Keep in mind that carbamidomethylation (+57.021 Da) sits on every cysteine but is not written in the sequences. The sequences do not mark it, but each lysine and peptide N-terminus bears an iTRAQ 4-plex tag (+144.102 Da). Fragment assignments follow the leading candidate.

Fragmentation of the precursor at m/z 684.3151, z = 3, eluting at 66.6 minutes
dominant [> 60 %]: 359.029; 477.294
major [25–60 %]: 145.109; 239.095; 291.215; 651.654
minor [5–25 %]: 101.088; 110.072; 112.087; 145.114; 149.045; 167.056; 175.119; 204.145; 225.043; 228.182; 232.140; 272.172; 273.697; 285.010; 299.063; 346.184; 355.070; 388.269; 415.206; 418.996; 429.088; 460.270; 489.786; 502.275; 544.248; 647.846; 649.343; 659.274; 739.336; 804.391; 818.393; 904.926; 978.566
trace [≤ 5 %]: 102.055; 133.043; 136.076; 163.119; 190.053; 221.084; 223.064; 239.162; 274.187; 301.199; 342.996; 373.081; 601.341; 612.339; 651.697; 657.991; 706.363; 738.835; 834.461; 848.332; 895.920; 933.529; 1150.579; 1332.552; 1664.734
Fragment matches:
* 291.215 = y1+
* 477.294 = y2+
* 649.343 = y4+
* 978.566 = y6+
* 489.786 = y6++
* 647.846 = y9++
* 232.140 = b1+
* 346.184 = b2+
* 274.187 = y1-NH3+
* 460.270 = y2-NH3+
* 804.391 = y12-H3PO4++
* 415.206 = b3-H3PO4+
* 544.248 = b4-H3PO4+
* 659.274 = b5-H3PO4+
* 738.835 = b12-H3PO4++
* 204.145 = a1+
* 651.654 = parent-H3PO4+++
* 502.275 = int(GKGD)
* 102.055 = immonium E
* 133.043 = immonium C(cam)
* 145.109 = intact tag
Leading candidate: SNS[+79.9663]EDGCVGKGDWK
P(correct): 99%
Other possibilities: none
Modified residues: phosphorylation on S3 | Molecular formula: C74[13C]9H132N22[15N]3O31PS | Calculated mass: 2049.9192 Da | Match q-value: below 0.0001 | Order not shown by the fragments: S3-D5, G6-V8, G9-K10, G11-D12

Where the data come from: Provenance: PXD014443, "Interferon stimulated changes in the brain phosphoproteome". Origin (species): Mus musculus. Sample details: material: primary astrocytes; extract: singly phosphorylated peptides; fraction: 2. The protease used was trypsin. Instrument used: Q Exactive.